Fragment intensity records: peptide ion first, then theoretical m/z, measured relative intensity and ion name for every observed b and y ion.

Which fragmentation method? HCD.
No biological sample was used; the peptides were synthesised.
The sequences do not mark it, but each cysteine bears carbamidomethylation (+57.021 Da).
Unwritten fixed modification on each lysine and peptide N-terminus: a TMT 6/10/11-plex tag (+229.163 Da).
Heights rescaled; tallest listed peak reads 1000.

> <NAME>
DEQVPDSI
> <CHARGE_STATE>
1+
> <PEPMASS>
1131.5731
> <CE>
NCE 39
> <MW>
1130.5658
"Product m/z","Height","Ion"
"345.1971","260","b1"
"431.2137","30","y4"
"474.2397","540","b2"
"602.2983","1000","b3"
"701.3668","140","b4"
"913.4465","30","b6"

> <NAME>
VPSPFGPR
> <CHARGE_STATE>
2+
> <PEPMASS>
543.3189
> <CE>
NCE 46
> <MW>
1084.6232
"Product m/z","Height","Ion"
"175.1190","340","y1"
"272.1717","170","y2"
"329.1932","200","y3"
"329.2386","970","b1"
"426.2914","70","b2"
"476.2616","80","y4"
"513.3234","630","b3"
"573.3143","300","y5"
"660.3464","120","y6"
"757.3992","1000","y7"
"814.4661","50","b6"

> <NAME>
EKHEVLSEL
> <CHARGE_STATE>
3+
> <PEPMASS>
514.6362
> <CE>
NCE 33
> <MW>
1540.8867
"Product m/z","Height","Ion"
"132.1019","240","y1"
"261.1445","40","y2"
"348.1765","50","y3"
"358.7390","20","b2 2+"
"359.2128","10","b1"
"427.2684","210","b3 2+"
"461.2606","10","y4"
"491.7897","870","b4 2+"
"541.3240","1000","b5 2+"
"597.8660","580","b6 2+"
"641.3820","320","b7 2+"
"705.9033","270","b8 2+"

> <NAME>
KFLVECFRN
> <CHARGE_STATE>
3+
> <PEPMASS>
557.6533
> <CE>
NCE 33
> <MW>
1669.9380
"Product m/z","Height","Ion"
"133.0608","222","y1"
"289.1619","56","y2"
"294.2177","528","b1 2+"
"367.7519","583","b2 2+"
"424.2939","1000","b3 2+"
"436.2303","28","y3"
"473.8281","583","b4 2+"
"538.3494","972","b5 2+"
"587.4281","56","b1"
"596.2609","194","y4"
"618.3647","694","b6 2+"
"691.8990","278","b7 2+"
"725.3035","250","y5"
"824.3719","306","y6"
"937.4560","111","y7"
"1084.5244","139","y8"

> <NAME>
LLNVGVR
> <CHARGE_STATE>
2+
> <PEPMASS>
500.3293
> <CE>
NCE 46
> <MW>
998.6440
"Product m/z","Height","Ion"
"175.1190","720","y1"
"274.1874","40","y2"
"331.2088","110","y3"
"343.2543","560","b1"
"430.2773","90","y4"
"456.3383","410","b2"
"544.3202","80","y5"
"570.3813","1000","b3"
"657.4042","130","y6"
"669.4497","150","b4"
"726.4711","220","b5"

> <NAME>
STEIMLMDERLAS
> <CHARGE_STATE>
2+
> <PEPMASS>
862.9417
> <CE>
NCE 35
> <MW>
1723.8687
"Product m/z","Height","Ion"
"177.0870","20","y2"
"317.2022","150","b1"
"418.2499","70","b2"
"446.2722","190","y4"
"547.2925","400","b3"
"575.3148","1000","y5"
"660.3766","350","b4"
"690.3417","40","y6"
"704.8442","20","y12 2+"
"718.3597","220","b10 2+"
"774.9018","70","b11 2+"
"791.4171","380","b5"
"810.4203","90","b12 2+"
"821.3822","50","y7"
"904.5011","240","b6"
"934.4662","50","y8"
"1035.5416","90","b7"
"1065.5067","80","y9"
"1150.5686","290","b8"
"1178.5908","80","y10"
"1279.6111","20","b9"
"1307.6334","30","y11"
"1408.6810","20","y12"

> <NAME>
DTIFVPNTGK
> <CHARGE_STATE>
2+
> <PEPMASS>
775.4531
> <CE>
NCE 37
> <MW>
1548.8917
"Product m/z","Height","Ion"
"345.1971","270","b1"
"373.2239","10","y5 2+"
"376.2757","100","y1"
"433.2972","140","y2"
"446.2448","390","b2"
"534.3448","140","y3"
"559.3289","440","b3"
"648.3878","70","y4"
"706.3973","700","b4"
"745.4406","1000","y5"
"805.4657","300","b5"
"844.5090","110","y6"
"991.5774","80","y7"
"1016.5614","10","b7"
"1104.6615","20","y8"
"1205.7091","10","y9"

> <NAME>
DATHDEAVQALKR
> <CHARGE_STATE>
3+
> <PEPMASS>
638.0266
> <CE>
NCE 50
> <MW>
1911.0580
"Product m/z","Height","Ion"
"175.1190","850","y1"
"327.6741","310","b4 2+"
"345.1971","810","b1"
"385.1875","880","b5 2+"
"416.2343","510","b2"
"449.7088","260","b6 2+"
"485.2274","190","b7 2+"
"517.2819","1000","b3"
"654.3409","100","b4"
"716.4980","40","y4"
"769.3678","210","b5"
"844.5566","30","y5"
"898.4104","70","b6"
"943.6250","30","y6"
"1014.6621","40","y7"
"1143.7047","40","y8"
"1258.7317","30","y9"